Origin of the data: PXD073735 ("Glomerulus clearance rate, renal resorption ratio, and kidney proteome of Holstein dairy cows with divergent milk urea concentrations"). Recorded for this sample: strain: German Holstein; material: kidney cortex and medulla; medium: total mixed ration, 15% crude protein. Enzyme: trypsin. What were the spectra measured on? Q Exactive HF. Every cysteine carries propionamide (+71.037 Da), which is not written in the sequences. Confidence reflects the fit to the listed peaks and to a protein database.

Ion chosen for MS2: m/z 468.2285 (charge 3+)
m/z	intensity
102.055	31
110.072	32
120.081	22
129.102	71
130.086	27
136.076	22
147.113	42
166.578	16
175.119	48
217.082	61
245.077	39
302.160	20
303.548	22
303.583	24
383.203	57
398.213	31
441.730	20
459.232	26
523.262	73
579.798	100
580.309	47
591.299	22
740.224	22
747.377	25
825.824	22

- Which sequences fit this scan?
  DELYSPETHRR, probability 99%

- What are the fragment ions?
  y9++ 579.80 | y8++ 523.26 | a2 217.08 | y1 175.12 | b2 245.08 | immonium H 110.07 | y6++ 398.21 | immonium E 102.06 | immonium Y 136.08 | y7++ 441.73